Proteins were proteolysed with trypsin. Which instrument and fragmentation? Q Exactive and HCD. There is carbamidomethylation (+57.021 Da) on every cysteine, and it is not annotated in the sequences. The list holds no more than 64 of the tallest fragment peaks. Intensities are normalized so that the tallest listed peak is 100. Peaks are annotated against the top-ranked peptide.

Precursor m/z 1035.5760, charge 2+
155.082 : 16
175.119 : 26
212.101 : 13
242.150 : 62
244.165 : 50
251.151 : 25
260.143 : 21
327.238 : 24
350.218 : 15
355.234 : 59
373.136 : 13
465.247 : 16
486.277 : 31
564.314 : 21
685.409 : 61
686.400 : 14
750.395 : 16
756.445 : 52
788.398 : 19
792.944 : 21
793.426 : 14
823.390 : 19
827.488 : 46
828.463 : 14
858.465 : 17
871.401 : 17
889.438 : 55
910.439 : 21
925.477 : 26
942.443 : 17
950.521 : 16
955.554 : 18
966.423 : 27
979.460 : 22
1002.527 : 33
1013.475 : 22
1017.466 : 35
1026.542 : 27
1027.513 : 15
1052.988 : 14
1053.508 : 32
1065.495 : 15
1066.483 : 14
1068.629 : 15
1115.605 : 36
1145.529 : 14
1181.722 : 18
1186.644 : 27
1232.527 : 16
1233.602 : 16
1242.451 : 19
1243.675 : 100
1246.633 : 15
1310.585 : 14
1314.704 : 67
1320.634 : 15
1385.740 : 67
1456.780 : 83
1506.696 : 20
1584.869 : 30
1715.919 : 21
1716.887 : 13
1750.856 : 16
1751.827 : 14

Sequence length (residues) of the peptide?
Residue count: 21.

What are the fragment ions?
y12 1243.675; y15 1456.780; y13 1314.704; y14 1385.740; b3 242.150; b7 685.409; b4 355.234; y8 889.438; b8 756.445; y2 244.165; b9 827.488; y10 1115.605; y9 1002.527; b5 486.277; y16 1584.869; y11 1186.644; a4 327.238; internal MK 260.143; y17 1715.919; y16(2+) 792.944; y7 788.398; b11 955.554; b13 1181.722; y17(2+) 858.465; y19(2+) 950.521; b12 1068.629

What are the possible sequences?
AVAIMKAAAGALITNTNSQPK 99%

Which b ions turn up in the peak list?
b3, b4, b5, b7, b8, b9, b11, b12 and b13.